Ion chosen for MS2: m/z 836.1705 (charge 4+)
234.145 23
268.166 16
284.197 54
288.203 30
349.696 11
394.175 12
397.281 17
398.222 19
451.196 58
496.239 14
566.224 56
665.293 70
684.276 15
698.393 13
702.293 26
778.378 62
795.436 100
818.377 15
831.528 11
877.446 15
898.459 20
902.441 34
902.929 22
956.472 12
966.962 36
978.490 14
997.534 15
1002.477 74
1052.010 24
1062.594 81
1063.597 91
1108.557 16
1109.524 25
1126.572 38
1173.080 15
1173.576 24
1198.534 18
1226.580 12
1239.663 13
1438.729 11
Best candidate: AVILQGSNDVELVAEGNSRFTYTVLVDGC[Carbamidomethyl]SK (prob. 99%)
Modifications: carbamidomethylation on C29
Share of listed intensity explained: 56%
Protein match: Collagen alpha-2(I) chain (COL1A2, P08123)
Protein positions: 1289-1319
Precursor neutral mass: 3340.653 Da
Order taken from the database: A1-I3, Q5-D9, G16-Y22, S30-K31
Identified fragments:
234.145 23 y2+
268.166 16 ?
284.197 54 b3+
288.203 30 ?
349.696 11 ?
394.175 12 y3+
397.281 17 b4+
398.222 19 ?
451.196 58 y4+
496.239 14 ?
566.224 56 y5+
665.293 70 y6+
684.276 15 ?
698.393 13 ?
702.293 26 ?
778.378 62 y7+
795.436 100 ?
818.377 15 ?
831.528 11 ?
877.446 15 y8+
898.459 20 b9+
902.441 34 y16++
902.929 22 ?
956.472 12 ?
966.962 36 y17++
978.490 14 y9+
997.534 15 b10+
1002.477 74 y18++
1052.010 24 y19++
1062.594 81 ?
1063.597 91 ?
1108.557 16 y20++
1109.524 25 ?
1126.572 38 b11+
1173.080 15 y21++
1173.576 24 y21++ M+1
1198.534 18 ?
1226.580 12 ?
1239.663 13 b12+
1438.729 11 ?

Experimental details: Species: Homo sapiens. Sample conditions: strain: primary adipose-derived stem cells; medium: StemPro E8 serum- and albumin-free medium; time: 24 h preconditioning; method: nanoUPLC C18 reversed phase, Q Exactive Plus, positive mode, label-free. The digest was prepared with trypsin. Fragmentation | HCD.